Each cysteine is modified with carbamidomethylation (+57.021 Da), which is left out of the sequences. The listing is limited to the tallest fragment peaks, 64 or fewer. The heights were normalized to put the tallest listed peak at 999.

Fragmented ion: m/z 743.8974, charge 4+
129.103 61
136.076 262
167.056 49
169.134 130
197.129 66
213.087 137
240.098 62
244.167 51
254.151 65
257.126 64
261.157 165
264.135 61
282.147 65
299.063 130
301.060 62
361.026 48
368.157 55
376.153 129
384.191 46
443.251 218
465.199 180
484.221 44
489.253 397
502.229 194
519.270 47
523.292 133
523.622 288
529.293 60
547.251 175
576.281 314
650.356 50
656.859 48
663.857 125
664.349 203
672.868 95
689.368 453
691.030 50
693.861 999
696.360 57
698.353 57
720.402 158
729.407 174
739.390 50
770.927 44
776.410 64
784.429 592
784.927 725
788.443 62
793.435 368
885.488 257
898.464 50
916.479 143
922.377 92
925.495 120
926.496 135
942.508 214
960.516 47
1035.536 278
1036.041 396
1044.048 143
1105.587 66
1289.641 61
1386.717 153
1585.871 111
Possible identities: {"QQQQLLQRPSHLQPPSYGPVLSPMNK with an M+1 precursor": "high"}
Chemical formula: C131H211N39O38S | Calculated mass: 2970.5498 Da | Bonds covered: 13 of 25 | Organism: Homo sapiens
Fragment assignments:
693.861  y13++
784.927  b13-NH3++
784.429  b13-H2O++
689.368  y6
489.253  y4
1036.041  b18-NH3++ isotope
793.435  b13++
576.281  y5
1035.536  b18-NH3++
136.076  imm. Y
885.488  y8
443.251  y8++
942.508  y9
664.349  b11-NH3++
502.229  internal PPSYG
729.407  b12++
261.157  y2
720.402  b12-H2O++
1386.717  y13
1044.048  b18++
926.496  y9-NH3 isotope
169.134  internal PV-CO
663.857  b11-H2O++
925.495  y9-NH3
1585.871  b13
672.868  b11++
197.129  internal PV
1105.587  y10
282.147  internal PPS
254.151  internal GPV
257.126  b2
240.098  b2-NH3
788.443  y7
264.135  internal PPS-H2O
1289.641  y12
129.103  y1-H2O
529.293  b13+++
696.360  b18+++
368.157  b3-NH3
739.390  parent-NH3++++

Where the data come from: Sampled organism(s): Homo sapiens. Peptides were generated by digestion with trypsin. Fragmentation by HCD.